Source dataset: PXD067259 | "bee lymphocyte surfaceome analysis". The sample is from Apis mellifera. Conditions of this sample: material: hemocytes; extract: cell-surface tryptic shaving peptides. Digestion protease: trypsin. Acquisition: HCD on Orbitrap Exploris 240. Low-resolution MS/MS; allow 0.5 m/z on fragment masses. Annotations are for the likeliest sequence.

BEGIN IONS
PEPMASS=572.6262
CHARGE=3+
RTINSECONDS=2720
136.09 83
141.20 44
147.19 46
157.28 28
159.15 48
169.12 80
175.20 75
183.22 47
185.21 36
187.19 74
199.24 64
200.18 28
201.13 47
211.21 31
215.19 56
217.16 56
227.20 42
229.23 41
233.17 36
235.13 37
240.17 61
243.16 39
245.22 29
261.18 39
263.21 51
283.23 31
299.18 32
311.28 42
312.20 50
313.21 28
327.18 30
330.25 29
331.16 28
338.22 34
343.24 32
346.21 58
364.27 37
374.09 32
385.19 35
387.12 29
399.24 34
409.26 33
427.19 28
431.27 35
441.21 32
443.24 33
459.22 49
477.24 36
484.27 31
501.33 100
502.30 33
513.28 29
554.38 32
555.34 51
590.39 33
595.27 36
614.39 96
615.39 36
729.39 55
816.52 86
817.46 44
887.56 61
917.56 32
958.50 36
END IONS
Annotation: 175.20 [y1 +R] | 338.22 [y2 +Y] | 501.33 [y3 +Y] | 614.39 [y4 +I] | 729.39 [y5 +D] | 816.52 [y6 +S] | 887.56 [y7 +A] | 958.50 [y8 +A] | 263.21 [b2 +FD] | 364.27 [b3 +T] | 477.24 [b4 +I] | 590.39 [b5 +L] | 157.28 [y1-H2O] | 245.22 [b2-H2O] | 235.13 [a2] | 136.09 [Imm-Y] | 502.30 [y3 iso1] | 615.39 [y4 iso1] | 817.46 [y6 iso1]
Leading candidate: FDTILPAAASDIYYR, probability 0.99
Error: +0.1 ppm; Explained intensity: 35%; Backbone bonds with an ion: 12 of 14; Order not shown by the fragments: F1-D2, P6-A7